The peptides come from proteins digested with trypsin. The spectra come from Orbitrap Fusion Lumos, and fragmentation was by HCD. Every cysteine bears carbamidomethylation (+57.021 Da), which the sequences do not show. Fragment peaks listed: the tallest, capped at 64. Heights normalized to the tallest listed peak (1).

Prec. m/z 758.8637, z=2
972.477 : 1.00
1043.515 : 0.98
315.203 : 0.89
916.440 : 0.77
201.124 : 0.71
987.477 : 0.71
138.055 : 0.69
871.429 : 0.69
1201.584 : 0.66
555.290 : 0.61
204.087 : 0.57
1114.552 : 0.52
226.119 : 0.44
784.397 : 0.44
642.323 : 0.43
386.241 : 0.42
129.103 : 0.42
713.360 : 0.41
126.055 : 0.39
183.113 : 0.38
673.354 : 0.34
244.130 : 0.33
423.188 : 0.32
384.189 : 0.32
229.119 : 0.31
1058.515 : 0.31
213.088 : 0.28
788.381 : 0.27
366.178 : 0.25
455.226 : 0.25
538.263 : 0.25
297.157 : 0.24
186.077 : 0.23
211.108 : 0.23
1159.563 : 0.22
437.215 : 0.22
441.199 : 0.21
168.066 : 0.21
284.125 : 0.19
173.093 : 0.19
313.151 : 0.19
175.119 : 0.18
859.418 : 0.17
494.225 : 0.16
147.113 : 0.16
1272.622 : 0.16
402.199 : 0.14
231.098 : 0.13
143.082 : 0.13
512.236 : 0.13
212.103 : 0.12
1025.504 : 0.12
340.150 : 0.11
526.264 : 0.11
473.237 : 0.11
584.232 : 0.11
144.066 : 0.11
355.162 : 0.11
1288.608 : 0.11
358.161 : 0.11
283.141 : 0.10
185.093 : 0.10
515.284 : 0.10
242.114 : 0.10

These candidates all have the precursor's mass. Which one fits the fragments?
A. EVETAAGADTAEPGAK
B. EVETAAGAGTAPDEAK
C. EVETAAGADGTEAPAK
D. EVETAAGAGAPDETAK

Choice C (EVETAAGADGTEAPAK). In terms of matched b and y ions, the counts are 11 for A, 10 for B, 14 for C and 10 for D.

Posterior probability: 99%
Ion assignments: y1-H2O = 129.103; y1 = 147.113; a2 = 201.124; b2-H2O = 211.108; internal TAA-H2O = 226.119; b2 = 229.119; internal TAA = 244.130; y3 = 315.203; b3-H2O = 340.150; b3 = 358.161; y4 = 386.241; b4-H2O = 441.199; b5-H2O = 512.236; y5 = 515.284; y7 = 673.354; y8 = 788.381; y9 = 859.418; y10 = 916.440; y11 = 987.477; y12 = 1058.515; y13 = 1159.563; y14 = 1288.608